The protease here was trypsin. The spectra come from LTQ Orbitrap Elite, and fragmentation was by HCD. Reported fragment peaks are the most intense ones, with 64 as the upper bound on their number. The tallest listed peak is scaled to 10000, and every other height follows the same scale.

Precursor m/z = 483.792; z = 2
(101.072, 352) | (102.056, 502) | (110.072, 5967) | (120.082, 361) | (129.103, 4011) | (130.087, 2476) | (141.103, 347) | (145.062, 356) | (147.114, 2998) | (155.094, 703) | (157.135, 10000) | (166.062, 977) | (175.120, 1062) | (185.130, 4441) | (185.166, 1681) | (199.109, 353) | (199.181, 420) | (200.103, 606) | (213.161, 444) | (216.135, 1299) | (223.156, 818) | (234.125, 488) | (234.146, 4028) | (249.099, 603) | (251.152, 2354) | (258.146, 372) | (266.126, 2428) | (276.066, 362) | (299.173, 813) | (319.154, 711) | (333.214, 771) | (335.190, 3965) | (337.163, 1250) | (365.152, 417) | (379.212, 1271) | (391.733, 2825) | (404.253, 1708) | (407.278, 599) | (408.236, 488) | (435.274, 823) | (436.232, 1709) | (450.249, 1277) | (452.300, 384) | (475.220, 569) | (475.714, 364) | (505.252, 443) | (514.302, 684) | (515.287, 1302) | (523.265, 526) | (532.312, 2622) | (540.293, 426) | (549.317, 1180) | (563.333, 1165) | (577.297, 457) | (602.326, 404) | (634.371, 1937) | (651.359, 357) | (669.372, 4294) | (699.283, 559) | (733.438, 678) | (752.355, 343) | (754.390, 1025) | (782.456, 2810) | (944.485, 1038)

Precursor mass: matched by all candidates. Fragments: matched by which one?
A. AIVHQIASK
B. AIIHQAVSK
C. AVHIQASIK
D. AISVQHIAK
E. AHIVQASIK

B fits best. b and y ions matched: 7 for A, 14 for B, 2 for C, 4 for D and 2 for E.

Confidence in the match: very strong, 99%
Assignments:
  101.07 imm. Q
  110.07 imm. H
  129.10 y1-H2O+
  130.09 y1-NH3+
  147.11 y1+
  157.14 a2+
  185.13 b2+
  200.10 QA internal
  216.14 y2-H2O+
  223.16 IH-CO internal
  234.15 y2+
  251.15 IH internal
  258.15 y5-NH3++
  266.13 HQ internal
  299.17 QAV internal
  333.21 y3+
  335.19 y6++
  337.16 HQA internal
  379.21 IHQ internal
  391.73 y7++
  404.25 y4+
  407.28 a4+
  435.27 b4+
  436.23 HQAV internal
  450.25 IHQA internal
  514.30 y5-H2O+
  515.29 y5-NH3+
  532.31 y5+
  563.33 b5+
  634.37 b6+
  651.36 y6-H2O+
  669.37 y6+
  733.44 b7+
  782.46 y7+